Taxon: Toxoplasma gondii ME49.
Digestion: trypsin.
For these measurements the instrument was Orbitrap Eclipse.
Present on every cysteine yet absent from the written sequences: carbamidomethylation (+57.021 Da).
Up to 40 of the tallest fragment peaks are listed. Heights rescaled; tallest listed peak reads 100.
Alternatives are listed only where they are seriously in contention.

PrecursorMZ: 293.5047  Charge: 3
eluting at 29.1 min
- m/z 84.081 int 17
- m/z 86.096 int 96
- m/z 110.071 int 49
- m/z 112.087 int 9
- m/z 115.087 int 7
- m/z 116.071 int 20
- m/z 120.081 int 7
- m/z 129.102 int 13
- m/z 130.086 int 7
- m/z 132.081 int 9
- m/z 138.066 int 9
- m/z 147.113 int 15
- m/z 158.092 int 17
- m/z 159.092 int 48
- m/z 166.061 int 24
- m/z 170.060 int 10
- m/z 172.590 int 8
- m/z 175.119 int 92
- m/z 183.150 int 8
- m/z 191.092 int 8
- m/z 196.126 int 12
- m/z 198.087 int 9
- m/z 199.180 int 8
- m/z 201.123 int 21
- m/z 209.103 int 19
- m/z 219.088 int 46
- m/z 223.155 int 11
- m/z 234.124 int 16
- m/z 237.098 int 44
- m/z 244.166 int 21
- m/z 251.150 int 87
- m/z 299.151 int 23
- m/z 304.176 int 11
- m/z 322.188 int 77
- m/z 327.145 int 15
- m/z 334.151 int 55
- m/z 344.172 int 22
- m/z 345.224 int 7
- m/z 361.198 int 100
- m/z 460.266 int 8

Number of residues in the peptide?
Residues: 7.

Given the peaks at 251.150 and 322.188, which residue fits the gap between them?
They sit 71.038 apart, and that matches alanine (A) (residue mass 71.037).

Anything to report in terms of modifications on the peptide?
Negative.

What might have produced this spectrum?
#1 LHAPVWR (firm, 98%)

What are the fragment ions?
86.096 → immonium L/I
110.071 → immonium H
112.087 → immonium R-17
158.092 → y1-17
159.092 → immonium W
172.590 → y2-17(2+)
175.119 → y1
209.103 → internal HA
223.155 → a2
251.150 → b2
304.176 → b3-18
322.188 → b3
344.172 → y2-17
361.198 → y2
460.266 → y3

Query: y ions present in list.
y1, y2 and y3.

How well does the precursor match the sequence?
Using the theoretical m/z of 293.5047, one obtains an error of 0.0 ppm.

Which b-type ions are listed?
b2 and b3.

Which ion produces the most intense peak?
The peak at m/z 361.198 is y2: the last 2 residues (WR), charge 1+.